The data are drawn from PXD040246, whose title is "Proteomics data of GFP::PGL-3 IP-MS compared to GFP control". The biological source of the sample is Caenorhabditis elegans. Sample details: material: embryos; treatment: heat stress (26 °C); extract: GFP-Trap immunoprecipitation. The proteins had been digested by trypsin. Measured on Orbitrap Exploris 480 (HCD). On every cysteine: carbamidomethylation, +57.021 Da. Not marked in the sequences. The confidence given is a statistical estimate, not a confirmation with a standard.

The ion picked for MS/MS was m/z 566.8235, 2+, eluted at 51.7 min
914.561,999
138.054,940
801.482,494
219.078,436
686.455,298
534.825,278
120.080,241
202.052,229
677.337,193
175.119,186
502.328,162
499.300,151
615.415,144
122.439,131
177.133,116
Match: AM(ox)LDALTLLR
Assignment confidence: 99%
Chemical formula: C49H89N13O15S | Cleavages seen: 6 of 9 | Species: Caenorhabditis elegans
Ion assignments: 175.119 [y1] | 219.078 [b2] | 502.328 [y4] | 534.825 [precursor-CH4SO^2] | 615.415 [y5] | 686.455 [y6] | 801.482 [y7] | 914.561 [y8]